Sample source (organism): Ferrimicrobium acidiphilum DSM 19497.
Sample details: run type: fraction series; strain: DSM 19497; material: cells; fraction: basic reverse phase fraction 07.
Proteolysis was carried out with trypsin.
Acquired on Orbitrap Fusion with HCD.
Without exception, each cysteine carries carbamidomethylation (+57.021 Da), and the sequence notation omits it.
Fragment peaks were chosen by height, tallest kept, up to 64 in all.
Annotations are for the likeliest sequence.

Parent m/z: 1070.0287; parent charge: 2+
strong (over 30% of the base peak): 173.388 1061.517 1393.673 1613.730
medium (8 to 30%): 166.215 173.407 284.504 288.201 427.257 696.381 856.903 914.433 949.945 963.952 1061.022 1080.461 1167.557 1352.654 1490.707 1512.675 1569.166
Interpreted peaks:
mz,ion
288.20,y2
427.26,b4
696.38,y6
856.90,y15^2+
914.43,y16^2+
963.95,y17^2+
1061.02,prec-H2O^2+
1061.52,prec-NH3^2+
1167.56,y10
1352.65,y12
1512.68,y13
1613.73,y14
Call: LVVDVTCNAVNEEHAAELR
Probability: 0.99
Precursor error: +0.1 ppm
Source protein: NAD-dependent malic enzyme (FEAC_08740, A0A0D8FVY8)
Precursor neutral mass: 2138.043 Da